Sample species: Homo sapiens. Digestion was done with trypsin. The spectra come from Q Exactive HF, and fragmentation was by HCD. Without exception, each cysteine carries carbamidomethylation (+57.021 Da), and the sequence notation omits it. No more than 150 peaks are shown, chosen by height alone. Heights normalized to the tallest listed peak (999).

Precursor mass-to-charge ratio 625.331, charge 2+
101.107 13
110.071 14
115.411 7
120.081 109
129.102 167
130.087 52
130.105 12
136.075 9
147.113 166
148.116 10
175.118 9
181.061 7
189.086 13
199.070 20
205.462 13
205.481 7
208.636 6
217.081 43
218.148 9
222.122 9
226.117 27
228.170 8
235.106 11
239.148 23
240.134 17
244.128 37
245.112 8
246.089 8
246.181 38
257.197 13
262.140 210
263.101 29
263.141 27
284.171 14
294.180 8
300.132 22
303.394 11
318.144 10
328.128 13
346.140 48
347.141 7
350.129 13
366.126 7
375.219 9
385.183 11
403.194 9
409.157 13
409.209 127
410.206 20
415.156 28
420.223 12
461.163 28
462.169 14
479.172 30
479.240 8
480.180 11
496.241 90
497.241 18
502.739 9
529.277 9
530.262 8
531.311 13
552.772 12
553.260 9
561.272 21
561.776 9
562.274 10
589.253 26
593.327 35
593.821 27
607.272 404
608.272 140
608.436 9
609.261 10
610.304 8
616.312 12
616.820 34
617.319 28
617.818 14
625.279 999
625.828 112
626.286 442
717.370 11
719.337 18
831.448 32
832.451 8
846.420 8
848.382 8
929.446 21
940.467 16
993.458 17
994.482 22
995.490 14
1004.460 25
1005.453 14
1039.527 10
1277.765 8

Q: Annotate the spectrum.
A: y1 (147.113), y2 (246.181), y3 (375.219), y5 (531.311), y7 (717.370), y8 (846.420), y9 (993.458), y10(2+) (561.272), b2 (257.197), b6 (719.337), b9 (1004.460), b9(2+) (502.739), y1-H2O (129.102), y1-NH3 (130.087), y2-H2O (228.170), y10-CH4SO(2+) (529.277), y10-NH3(2+) (552.772), b9-CH4SO (940.467), a1 (101.107), precursor-CH4SO(2+) (593.327), precursor-H2O(2+) (616.312), precursor-NH3(2+) (616.820), y1-H2O+i (130.105), y1+i (148.116), y10(2+)+i (561.776), y10(2+)+2i (562.274), precursor-NH3(2+)+i (617.319), precursor-NH3(2+)+2i (617.818)

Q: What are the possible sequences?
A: KKM[+15.9949]EADGVEVK (confidence 99%)

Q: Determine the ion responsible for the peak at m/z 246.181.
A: m/z 246.181 is assigned as y2, that is, the last 2 residues (VK), charge 1+.

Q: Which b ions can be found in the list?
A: b2, b6 and b9.

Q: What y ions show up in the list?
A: y1, y2, y3, y5, y7, y8, y9 and y10.

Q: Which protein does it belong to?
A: Protein Red (IK, Q13123), residues 543 to 553.